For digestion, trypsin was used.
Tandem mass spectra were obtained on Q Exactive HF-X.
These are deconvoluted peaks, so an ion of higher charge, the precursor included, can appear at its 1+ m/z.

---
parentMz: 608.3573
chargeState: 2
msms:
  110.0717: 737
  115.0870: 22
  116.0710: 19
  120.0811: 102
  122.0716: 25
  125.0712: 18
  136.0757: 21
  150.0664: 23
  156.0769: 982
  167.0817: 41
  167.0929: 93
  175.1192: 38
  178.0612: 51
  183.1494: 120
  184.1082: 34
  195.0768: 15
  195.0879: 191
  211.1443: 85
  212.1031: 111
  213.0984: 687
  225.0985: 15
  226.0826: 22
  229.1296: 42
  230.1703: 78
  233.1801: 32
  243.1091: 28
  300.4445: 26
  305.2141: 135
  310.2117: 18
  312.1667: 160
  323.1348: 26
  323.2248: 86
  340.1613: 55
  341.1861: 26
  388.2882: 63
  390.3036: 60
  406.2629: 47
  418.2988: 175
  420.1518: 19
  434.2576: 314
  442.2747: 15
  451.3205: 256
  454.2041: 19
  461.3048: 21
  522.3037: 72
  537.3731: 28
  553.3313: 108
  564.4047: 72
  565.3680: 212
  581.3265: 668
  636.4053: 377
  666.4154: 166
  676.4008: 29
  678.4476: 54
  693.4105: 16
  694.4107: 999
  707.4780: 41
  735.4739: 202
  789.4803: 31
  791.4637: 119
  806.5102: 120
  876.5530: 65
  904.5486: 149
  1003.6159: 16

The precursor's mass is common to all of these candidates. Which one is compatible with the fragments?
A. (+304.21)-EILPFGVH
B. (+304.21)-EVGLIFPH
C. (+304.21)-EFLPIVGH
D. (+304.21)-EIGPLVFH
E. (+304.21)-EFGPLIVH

Answer: C

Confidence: secure, 99%
Ions assigned: y1 at 156.0769; y2 at 213.0984; y3 at 312.1667; y5 at 522.3037; b1 at 434.2576; b2 at 581.3265; b3 at 694.4107; b4 at 791.4637; b5 at 904.5486; b6 at 1003.6159; y2-H2O at 195.0879; b3-H2O at 676.4008; a1 at 406.2629; a2 at 553.3313; a3 at 666.4154; a5 at 876.5530; internal LP-CO at 183.1494; internal LP at 211.1443; internal PIV at 310.2117; H immonium at 110.0717; F immonium at 120.0811; tag ion at 305.2141